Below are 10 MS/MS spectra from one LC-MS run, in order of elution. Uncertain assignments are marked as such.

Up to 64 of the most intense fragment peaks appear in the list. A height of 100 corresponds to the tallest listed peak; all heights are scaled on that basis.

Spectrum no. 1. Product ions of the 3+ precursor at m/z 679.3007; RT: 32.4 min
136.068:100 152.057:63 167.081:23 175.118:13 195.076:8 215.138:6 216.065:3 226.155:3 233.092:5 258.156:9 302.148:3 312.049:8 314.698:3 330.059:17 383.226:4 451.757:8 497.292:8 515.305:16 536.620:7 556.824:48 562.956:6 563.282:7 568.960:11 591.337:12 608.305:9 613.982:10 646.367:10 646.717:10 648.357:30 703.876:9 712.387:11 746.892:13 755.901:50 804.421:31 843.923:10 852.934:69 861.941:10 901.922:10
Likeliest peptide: YS[Phospho]PSQNS[Phospho]PIHHIPSRR (95%)
Backbone bonds with an ion: 6 of 15
Stretches of unproven order: Y1-S7, P8-I9, P13-R15
Peak identities:
| m/z | ion |
|---|---|
| 755.901 | y13-H3PO4++ |
| 556.824 | y9++ |
| 804.421 | y14-H3PO4++ |
| 648.357 | y11-H3PO4++ |
| 515.305 | y4 |
| 175.118 | y1 |
| 591.337 | y10-H3PO4++ |
| 712.387 | y12-H3PO4++ |
| 258.156 | y4++ |
| 497.292 | y4-H2O |
| 451.757 | y7++ |
| 233.092 | b2-H3PO4 |
| 383.226 | y6++ |
| 314.698 | y5++ |

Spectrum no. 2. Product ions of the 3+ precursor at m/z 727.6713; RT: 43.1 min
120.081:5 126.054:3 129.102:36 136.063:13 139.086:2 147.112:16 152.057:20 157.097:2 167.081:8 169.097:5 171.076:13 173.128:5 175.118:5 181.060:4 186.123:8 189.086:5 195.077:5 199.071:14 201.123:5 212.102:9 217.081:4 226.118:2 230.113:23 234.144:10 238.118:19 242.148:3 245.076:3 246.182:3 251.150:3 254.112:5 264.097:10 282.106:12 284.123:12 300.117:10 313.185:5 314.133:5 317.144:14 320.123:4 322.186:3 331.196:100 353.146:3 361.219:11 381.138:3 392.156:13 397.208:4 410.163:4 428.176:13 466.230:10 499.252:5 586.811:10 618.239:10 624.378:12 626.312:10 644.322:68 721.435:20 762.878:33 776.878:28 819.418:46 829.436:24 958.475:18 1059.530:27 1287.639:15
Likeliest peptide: ESTQLS[Phospho]PADLTEGKPTDPSK (99%)
Backbone bonds with an ion: 10 of 19
Stretches of unproven order: E1-S2, T3-A8, G13-K14, P15-D17
Peak identities:
| m/z | ion |
|---|---|
| 331.196 | y3 |
| 644.322 | y6 |
| 129.102 | y1-H2O |
| 762.878 | y15-H3PO4++ |
| 1059.530 | y10 |
| 829.436 | y8 |
| 230.113 | int. TQ |
| 958.475 | y9 |
| 147.112 | y1 |
| 1287.639 | y12 |
| 317.144 | int. STQ |
| 199.071 | b2-H2O |
| 428.176 | b4-H2O |
| 284.123 | int. PAD |
| 626.312 | y6-H2O |
| 234.144 | y2 |
| 300.117 | b3-H2O |
| 586.811 | y11++ |
| 212.102 | int. TQ-H2O |
| 186.123 | int. GK |
| 314.133 | int. PTD |
| 313.185 | y3-H2O |
| 169.097 | int. PA |
| 189.086 | a2 |
| 217.081 | b2 |
| 397.208 | int. PADL |
| 242.148 | int. QL |
| 157.097 | y3-H2O++ |

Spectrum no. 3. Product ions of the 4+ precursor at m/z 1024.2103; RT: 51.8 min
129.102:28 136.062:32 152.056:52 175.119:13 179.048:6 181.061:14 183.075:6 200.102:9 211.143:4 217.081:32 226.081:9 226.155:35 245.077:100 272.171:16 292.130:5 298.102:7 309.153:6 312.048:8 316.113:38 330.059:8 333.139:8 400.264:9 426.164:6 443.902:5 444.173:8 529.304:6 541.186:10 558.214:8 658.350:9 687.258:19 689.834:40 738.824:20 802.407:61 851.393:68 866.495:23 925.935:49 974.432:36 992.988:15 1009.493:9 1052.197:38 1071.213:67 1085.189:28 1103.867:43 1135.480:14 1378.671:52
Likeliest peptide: DEAQNEGPATESEAPLKEDGLLPKPLS[Phospho]S[Phospho]GGEEEEKPR (90%)
Backbone bonds with an ion: 10 of 36
Stretches of unproven order: D1-E2, G7-E32
Peak identities:
| m/z | ion |
|---|---|
| 245.077 | b2 |
| 851.393 | y15-H3PO4++ |
| 316.113 | b3 |
| 217.081 | a2 |
| 738.824 | y13-H3PO4++ |
| 687.258 | b6 |
| 272.171 | y2 |
| 992.988 | y18-H3PO4++ |
| 175.119 | y1 |
| 541.186 | b5-NH3 |
| 658.350 | y5 |
| 400.264 | y3 |
| 444.173 | b4 |
| 558.214 | b5 |
| 298.102 | b3-H2O |
| 426.164 | b4-H2O |
| 529.304 | y4 |

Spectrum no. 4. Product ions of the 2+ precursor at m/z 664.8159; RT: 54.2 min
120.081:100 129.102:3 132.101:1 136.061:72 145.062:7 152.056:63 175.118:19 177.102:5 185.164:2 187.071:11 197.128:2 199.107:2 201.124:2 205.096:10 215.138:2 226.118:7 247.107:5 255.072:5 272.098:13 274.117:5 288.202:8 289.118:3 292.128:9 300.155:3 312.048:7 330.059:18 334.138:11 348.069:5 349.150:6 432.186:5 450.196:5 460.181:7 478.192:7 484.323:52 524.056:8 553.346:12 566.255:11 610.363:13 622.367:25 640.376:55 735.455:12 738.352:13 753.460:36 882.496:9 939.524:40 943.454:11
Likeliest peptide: SGFGEISS[Phospho]PVIR (90%) / SGFGEIS[Phospho]SPVIR (5%)
Backbone bonds with an ion: 8 of 11
Stretches of unproven order: S1-G2, S7-S8, P9-V10
Peak identities under the best match:
| m/z | ion |
|---|---|
| 120.081 | imm(F) |
| 640.376 | y6-H3PO4 |
| 484.323 | y4 |
| 939.524 | y9-H3PO4 |
| 753.460 | y7-H3PO4 |
| 175.118 | y1 |
| 738.352 | y6 |
| 553.346 | y5-H3PO4 |
| 187.071 | int. GE |
| 943.454 | b10-H3PO4 |
| 334.138 | int. FGE |
| 205.096 | int. GF |
| 292.128 | b3 |
| 882.496 | y8-H3PO4 |
| 288.202 | y2 |
| 460.181 | b5-H2O |
| 478.192 | b5 |
| 145.062 | b2 |
| 349.150 | b4 |
| 450.196 | a5 |
| 274.117 | b3-H2O |
| 177.102 | int. GF-CO |
| 300.155 | int. GEI |
| 197.128 | int. PV |
| 201.124 | int. IS |

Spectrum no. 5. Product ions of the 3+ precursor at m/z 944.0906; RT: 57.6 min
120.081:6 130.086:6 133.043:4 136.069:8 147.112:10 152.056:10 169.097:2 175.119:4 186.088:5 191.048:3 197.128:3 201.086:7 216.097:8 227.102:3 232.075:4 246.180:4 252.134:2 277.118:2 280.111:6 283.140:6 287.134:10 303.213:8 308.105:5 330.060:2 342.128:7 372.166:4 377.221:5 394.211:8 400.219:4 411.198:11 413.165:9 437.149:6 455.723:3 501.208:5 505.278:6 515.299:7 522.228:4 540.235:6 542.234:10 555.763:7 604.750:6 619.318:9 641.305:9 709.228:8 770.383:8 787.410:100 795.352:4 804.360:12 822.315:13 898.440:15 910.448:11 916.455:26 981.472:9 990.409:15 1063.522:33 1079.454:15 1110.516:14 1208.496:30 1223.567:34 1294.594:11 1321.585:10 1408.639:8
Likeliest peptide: AYHEQLS[Phospho]VAEITNAC[Carbamidomethyl]FEPANQMVK (99%)
Backbone bonds with an ion: 16 of 23
Stretches of unproven order: A1-H3, Q5-A9, P18-A19
Peak identities:
| m/z | ion |
|---|---|
| 787.410 | y7 |
| 1223.567 | y10 |
| 1063.522 | y9 |
| 1208.496 | b10 |
| 916.455 | y8 |
| 1079.454 | b9 |
| 990.409 | b8-H2O |
| 898.440 | y8-H2O |
| 1110.516 | b10-H3PO4 |
| 804.360 | b14++ |
| 411.198 | int. PANQ |
| 1294.594 | y11 |
| 910.448 | b8-H3PO4 |
| 542.234 | int. PANQM |
| 147.112 | y1 |
| 287.134 | int. TNA |
| 1321.585 | b11 |
| 641.305 | int. PANQMV |
| 619.318 | y5 |
| 981.472 | b9-H3PO4 |
| 1408.639 | y12 |
| 770.383 | y7-NH3 |
| 394.211 | y7++ |
| 216.097 | int. TN |
| 201.086 | int. AE |
| 555.763 | b10-H3PO4++ |
| 280.111 | int. C[Carbamidomethyl]F-CO |
| 120.081 | imm(F) |
| 540.235 | b9++ |
| 604.750 | b10++ |
| 130.086 | y1-NH3 |
| 437.149 | int. C[Carbamidomethyl]FE |
| 283.140 | int. PAN |
| 505.278 | y4 |
| 377.221 | y3 |
| 308.105 | int. C[Carbamidomethyl]F |
| 501.208 | b4 |
| 186.088 | int. NA |
| 133.043 | imm(C(cam)) |
| 372.166 | b3 |
| 246.180 | y2 |
| 232.075 | int. AC[Carbamidomethyl] |
| 795.352 | b14-H2O++ |
| 400.219 | int. ITNA |
| 455.723 | b8-H3PO4++ |
| 227.102 | int. EP |
| 169.097 | int. PA |
| 277.118 | int. FE |

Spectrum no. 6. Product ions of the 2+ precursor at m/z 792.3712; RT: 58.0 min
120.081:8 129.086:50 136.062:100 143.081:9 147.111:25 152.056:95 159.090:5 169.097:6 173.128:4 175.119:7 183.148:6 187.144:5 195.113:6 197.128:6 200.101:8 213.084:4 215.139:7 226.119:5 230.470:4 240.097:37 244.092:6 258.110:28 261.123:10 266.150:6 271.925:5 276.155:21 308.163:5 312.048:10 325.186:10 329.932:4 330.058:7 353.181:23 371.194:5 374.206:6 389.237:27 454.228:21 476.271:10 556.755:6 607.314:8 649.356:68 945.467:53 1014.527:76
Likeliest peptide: EQLTPS[Phospho]QIMSLEK (90%) / EQLT[Phospho]PSQIMSLEK (5%)
Backbone bonds with an ion: 8 of 12
Stretches of unproven order: E1-Q2, P5-I8
Peak identities under the best match:
| m/z | ion |
|---|---|
| 1014.527 | y9-H3PO4 |
| 240.097 | b2-H2O |
| 258.110 | b2 |
| 389.237 | y3 |
| 147.111 | y1 |
| 353.181 | b3-H2O |
| 454.228 | b4-H2O |
| 276.155 | y2 |
| 476.271 | y4 |
| 607.314 | y5 |
| 556.755 | y9++ |
| 371.194 | b3 |

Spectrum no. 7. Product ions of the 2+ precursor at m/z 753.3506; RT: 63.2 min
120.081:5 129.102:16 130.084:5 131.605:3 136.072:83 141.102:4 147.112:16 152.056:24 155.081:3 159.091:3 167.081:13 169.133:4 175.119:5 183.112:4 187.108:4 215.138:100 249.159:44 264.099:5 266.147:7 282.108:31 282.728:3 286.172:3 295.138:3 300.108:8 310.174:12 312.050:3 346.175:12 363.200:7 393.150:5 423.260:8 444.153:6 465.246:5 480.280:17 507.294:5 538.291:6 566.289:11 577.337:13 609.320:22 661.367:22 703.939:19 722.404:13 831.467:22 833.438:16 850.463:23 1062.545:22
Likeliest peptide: YIS[Phospho]PDQLADLYK (99%)
Backbone bonds with an ion: 8 of 11
Stretches of unproven order: Y1-S3, P4-D5
Peak identities:
| m/z | ion |
|---|---|
| 249.159 | a2 |
| 850.463 | y7 |
| 609.320 | y5 |
| 1062.545 | y9 |
| 147.112 | y1 |
| 129.102 | y1-H2O |
| 833.438 | y7-NH3 |
| 722.404 | y6 |
| 346.175 | b3-H3PO4 |
| 310.174 | y2 |
| 566.289 | y10-H3PO4++ |
| 423.260 | y3 |
| 538.291 | y4 |
| 444.153 | b3 |
| 130.084 | y1-NH3 |

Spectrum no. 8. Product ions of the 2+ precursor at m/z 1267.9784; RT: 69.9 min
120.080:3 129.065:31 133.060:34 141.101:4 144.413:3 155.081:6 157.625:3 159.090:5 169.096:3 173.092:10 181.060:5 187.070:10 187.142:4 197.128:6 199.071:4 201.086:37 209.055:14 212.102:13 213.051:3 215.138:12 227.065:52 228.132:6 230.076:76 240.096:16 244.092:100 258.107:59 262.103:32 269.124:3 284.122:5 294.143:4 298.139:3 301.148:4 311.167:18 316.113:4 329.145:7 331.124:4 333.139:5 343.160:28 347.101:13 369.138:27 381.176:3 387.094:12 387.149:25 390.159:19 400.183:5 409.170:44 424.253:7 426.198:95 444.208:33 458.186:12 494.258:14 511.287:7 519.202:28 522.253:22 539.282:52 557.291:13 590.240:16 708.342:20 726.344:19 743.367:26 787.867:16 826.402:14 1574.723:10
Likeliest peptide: DNLTLWTSDS[Phospho]AGEEC[Carbamidomethyl]DAAEGAEN (75%) / DNLTLWTS[Phospho]DSAGEEC[Carbamidomethyl]DAAEGAEN (15%) / DNLTLWT[Phospho]SDSAGEEC[Carbamidomethyl]DAAEGAEN (10%)
Peak identities under the best match:
| m/z | ion |
|---|---|
| 244.092 | y2-H2O |
| 426.198 | b4-H2O |
| 230.076 | b2 |
| 258.107 | int. AGE |
| 539.282 | b5-H2O |
| 201.086 | int. AE |
| 133.060 | y1 |
| 444.208 | b4 |
| 262.103 | y2 |
| 129.065 | int. AG |
| 519.202 | y5 |
| 343.160 | b3 |
| 743.367 | b6 |
| 387.149 | int. AGEE |
| 390.159 | y4 |
| 726.344 | b6-NH3 |
| 590.240 | y6 |
| 240.096 | int. AGE-H2O |
| 826.402 | b7-H2O |
| 347.101 | int. C[Carbamidomethyl]DA |
| 557.291 | b5 |
| 215.138 | int. LT |
| 187.070 | int. GE |
| 173.092 | int. AE-CO |
| 329.145 | int. AAEG |
| 228.132 | int. NL |
| 197.128 | int. LT-H2O |
| 159.090 | imm(W) |
| 333.139 | y3 |
| 316.113 | y3-NH3 |
| 187.142 | int. LT-CO |
| 213.051 | b2-NH3 |

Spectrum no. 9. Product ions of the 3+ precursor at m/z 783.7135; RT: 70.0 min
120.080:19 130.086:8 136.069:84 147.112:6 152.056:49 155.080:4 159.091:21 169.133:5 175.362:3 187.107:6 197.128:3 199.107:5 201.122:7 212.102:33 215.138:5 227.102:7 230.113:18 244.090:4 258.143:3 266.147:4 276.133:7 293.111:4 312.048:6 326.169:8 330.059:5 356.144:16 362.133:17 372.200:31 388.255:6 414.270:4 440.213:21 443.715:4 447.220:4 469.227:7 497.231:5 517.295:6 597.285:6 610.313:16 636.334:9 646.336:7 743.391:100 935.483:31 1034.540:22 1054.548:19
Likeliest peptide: LGPGGLDPVEVYES[Phospho]LPEELQK (65%) / LGPGGLDPVEVY[Phospho]ESLPEELQK (20%)
Peak identities under the best match:
| m/z | ion |
|---|---|
| 743.391 | y6 |
| 212.102 | int. GPG |
| 372.200 | y6++ |
| 935.483 | b10 |
| 1034.540 | b11 |
| 440.213 | int. PGGLD |
| 1054.548 | y9-H3PO4 |
| 610.313 | b7 |
| 356.144 | int. PEE |
| 130.086 | y1-NH3 |
| 326.169 | int. LDP |
| 646.336 | y5 |
| 469.227 | int. LPEE |
| 517.295 | y4 |
| 597.285 | int. PEELQ |
| 147.112 | y1 |
| 388.255 | y3 |
| 258.143 | y2-NH3 |

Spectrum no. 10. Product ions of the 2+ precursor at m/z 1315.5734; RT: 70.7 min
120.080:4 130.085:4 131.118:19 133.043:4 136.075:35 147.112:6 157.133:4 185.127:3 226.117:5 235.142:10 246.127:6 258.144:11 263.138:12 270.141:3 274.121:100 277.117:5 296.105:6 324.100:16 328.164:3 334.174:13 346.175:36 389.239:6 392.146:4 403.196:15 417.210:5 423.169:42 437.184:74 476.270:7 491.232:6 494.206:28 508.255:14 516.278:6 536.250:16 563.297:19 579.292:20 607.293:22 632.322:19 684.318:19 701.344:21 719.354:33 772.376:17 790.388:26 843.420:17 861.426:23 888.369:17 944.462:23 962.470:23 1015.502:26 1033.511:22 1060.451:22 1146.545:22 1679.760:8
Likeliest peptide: LC[Carbamidomethyl]YVALDFEQEMATAASS[Phospho]SSLEK (85%) / LC[Carbamidomethyl]YVALDFEQEMATAASSS[Phospho]SLEK (10%)
Backbone bonds with an ion: 10 of 22
Stretches of unproven order: L1-C2, L6-A13, T14-A15, A16-S18, L21-E22
Peak identities under the best match:
| m/z | ion |
|---|---|
| 274.121 | b2 |
| 437.184 | b3 |
| 423.169 | int. C[Carbamidomethyl]YV |
| 136.075 | imm(Y) |
| 719.354 | y7-H3PO4 |
| 494.206 | int. C[Carbamidomethyl]YVA |
| 790.388 | y8-H3PO4 |
| 962.470 | y10-H3PO4 |
| 861.426 | y9-H3PO4 |
| 607.293 | b5 |
| 1033.511 | y11-H3PO4 |
| 1060.451 | y10 |
| 579.292 | a5 |
| 632.322 | y6-H3PO4 |
| 563.297 | y5 |
| 888.369 | y8 |
| 536.250 | b4 |
| 324.100 | int. C[Carbamidomethyl]Y |
| 508.255 | a4 |
| 334.174 | int. YVA |
| 263.138 | int. YV |
| 258.144 | y2-H2O |
| 235.142 | int. YV-CO |
| 476.270 | y4 |
| 389.239 | y3 |
| 246.127 | a2 |
| 296.105 | int. C[Carbamidomethyl]Y-CO |
| 147.112 | y1 |
| 277.117 | int. FE |
| 120.080 | imm(F) |
| 133.043 | imm(C(cam)) |
| 157.133 | int. AL-CO |
| 392.146 | int. DFE |
| 130.085 | y1-NH3 |
| 185.127 | int. AL |

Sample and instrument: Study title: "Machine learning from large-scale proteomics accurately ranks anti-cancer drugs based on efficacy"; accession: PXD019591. Derived from Homo sapiens. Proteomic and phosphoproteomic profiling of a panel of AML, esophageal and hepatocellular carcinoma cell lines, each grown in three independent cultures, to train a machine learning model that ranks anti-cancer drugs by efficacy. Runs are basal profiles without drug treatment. The enzyme used for digestion was trypsin. Which instrument? Q Exactive Plus.